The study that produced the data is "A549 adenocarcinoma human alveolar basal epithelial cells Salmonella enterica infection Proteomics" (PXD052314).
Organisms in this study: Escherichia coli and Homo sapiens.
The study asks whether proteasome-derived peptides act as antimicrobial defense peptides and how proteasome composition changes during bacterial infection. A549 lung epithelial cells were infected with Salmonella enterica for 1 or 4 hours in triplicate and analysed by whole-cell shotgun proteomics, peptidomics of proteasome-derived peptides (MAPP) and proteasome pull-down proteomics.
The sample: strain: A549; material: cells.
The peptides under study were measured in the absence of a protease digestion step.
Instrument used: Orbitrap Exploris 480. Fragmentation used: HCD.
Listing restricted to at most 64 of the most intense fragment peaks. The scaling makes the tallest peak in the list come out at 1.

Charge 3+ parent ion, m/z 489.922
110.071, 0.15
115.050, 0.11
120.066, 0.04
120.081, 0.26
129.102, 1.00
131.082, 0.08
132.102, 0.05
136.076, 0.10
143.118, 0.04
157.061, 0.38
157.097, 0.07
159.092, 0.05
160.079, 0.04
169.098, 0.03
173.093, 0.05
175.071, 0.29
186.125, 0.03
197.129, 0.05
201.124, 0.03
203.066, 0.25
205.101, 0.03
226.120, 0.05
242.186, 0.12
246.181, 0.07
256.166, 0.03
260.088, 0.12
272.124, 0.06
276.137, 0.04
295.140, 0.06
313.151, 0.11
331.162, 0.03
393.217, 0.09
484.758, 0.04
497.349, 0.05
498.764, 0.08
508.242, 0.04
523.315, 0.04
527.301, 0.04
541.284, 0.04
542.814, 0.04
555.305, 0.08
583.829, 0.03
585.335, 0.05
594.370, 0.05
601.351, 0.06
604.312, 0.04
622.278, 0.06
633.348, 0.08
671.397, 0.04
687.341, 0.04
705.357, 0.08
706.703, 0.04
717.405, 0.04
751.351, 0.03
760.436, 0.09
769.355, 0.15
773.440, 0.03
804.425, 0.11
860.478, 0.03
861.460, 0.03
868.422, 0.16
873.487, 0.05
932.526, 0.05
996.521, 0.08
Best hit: SDGVIKVFNDM[Oxidation]KV
Match probability: 0.99
Modifications: oxidation on M11; Elemental formula: C64H106N16O21S; Monoisotopic mass: 1466.7439 Da; Bond coverage: 10 of 12; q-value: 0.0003; From protein: Cofilin-1 (CFL1, P23528); Measured neutral mass: 1466.744 Da
Interpreted peaks: 120.081: immonium F; 175.071: a2+; 203.066: b2+; 246.181: y2+; 260.088: b3+; 272.124: int DGV; 393.217: y3+; 498.764: y8++; 508.242: y4+; 555.305: y9++; 601.351: y11-CH4SO++; 622.278: y5+; 633.348: y11++; 705.357: y6-CH4SO+; 751.351: y6-H2O+; 769.355: y6+; 804.425: y7-CH4SO+; 868.422: y7+; 932.526: y8-CH4SO+; 996.521: y8+